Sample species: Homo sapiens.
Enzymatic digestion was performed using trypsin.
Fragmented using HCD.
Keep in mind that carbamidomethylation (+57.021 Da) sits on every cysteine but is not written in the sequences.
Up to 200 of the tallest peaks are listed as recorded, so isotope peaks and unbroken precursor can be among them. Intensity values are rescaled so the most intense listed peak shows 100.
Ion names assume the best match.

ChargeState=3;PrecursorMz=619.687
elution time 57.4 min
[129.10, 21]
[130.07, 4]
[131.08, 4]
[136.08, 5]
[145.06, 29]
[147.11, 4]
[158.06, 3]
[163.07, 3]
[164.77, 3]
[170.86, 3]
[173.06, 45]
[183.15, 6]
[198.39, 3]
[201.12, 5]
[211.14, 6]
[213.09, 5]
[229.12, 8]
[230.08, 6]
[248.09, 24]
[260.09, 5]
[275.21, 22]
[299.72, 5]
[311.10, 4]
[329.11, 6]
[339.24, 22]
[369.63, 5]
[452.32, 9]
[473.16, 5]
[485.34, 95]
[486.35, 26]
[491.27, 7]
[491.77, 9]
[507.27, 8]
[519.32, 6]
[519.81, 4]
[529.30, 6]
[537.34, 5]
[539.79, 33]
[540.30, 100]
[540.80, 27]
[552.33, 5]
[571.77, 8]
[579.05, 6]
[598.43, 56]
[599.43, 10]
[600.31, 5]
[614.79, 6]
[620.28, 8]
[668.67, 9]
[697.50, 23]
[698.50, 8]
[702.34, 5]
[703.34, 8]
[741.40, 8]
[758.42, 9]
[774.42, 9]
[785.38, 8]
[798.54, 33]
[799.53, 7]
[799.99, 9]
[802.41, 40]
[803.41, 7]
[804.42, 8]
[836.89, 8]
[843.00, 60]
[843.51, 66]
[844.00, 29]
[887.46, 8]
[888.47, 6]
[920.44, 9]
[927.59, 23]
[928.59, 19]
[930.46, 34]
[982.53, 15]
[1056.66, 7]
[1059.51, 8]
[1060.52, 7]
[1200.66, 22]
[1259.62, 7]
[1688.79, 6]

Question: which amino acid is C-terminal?
Lysine [K].

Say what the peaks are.
147.11,y1 +K
275.21,y2 +K
485.34,y4 +PI
598.43,y5 +L
299.72,y5++
697.50,y6 +V
798.54,y7 +T
927.59,y8 +E
843.00,y15++
173.06,b1 +[Carbamyl]-E
260.09,b2 +S
703.34,b6
802.41,b7 +V
930.46,b8 +Q
1059.51,b9 +E
1259.62,b11 +TV
129.10,y1-H2O
519.32,y9-H2O++
519.81,y9-NH3++
329.11,b3-H2O
785.38,b7-NH3
571.77,b10-H2O++
145.06,a1
183.15,int(LP-CO)
201.12,int(SI)
211.14,int(LP)
339.24,int(PIK)
452.32,int(LPIK)
486.35,y4 iso1
599.43,y5 iso1
803.41,b7 iso1
804.42,b7 iso2
843.51,y15++ iso1
928.59,y8 iso1
1060.52,b9 iso1

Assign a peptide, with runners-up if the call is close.
1. [Carbamyl]-ESSIRSVQETVLPIKK | 99%

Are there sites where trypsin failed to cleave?
Total missed: 2 (after R5 and K15).